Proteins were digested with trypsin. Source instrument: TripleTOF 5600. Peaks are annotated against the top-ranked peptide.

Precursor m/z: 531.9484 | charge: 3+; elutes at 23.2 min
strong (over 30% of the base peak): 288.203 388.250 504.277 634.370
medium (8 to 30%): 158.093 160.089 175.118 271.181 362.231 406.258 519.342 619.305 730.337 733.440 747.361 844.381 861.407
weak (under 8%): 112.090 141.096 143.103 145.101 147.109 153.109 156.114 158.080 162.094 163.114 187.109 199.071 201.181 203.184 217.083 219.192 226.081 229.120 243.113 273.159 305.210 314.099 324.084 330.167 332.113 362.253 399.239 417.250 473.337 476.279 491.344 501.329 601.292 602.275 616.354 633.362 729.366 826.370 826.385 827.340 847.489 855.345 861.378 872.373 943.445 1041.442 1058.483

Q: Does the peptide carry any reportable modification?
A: Yes, it has an iTRAQ 8-plex tag on the N-terminus.

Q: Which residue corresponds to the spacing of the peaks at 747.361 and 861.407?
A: Measured gap 114.046 versus residue mass 114.043: a match to asparagine (N).

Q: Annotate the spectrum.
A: 175.118 y1 +R | 288.203 y2 +L | 417.250 y3 +E | 504.277 y4 +S | 619.305 y5 +D | 747.361 y6 +Q | 861.407 y7 +N | 406.258 b1 +(itraq8)-T | 519.342 b2 +L | 634.370 b3 +D | 733.440 b4 +V | 847.489 b5 +N | 158.093 y1-NH3 | 271.181 y2-NH3 | 399.239 y3-H2O | 601.292 y5-H2O | 602.275 y5-NH3 | 730.337 y6-NH3 | 844.381 y7-NH3 | 943.445 y8-NH3 | 1058.483 y9-NH3 | 501.329 b2-H2O | 616.354 b3-H2O | 491.344 a2 | 199.071 SE-H2O internal | 217.083 SE internal | 229.120 LD internal | 330.167 SEL internal | 305.210 intact tag

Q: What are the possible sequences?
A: (itraq8)-TLDVNQDSELR
ID confidence: near certain, 99%

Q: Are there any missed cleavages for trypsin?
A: There are none.

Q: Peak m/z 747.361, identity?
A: m/z 747.361 is y6: the last 6 residues (QDSELR), charge 1+.

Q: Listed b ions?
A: b1, b2, b3, b4 and b5.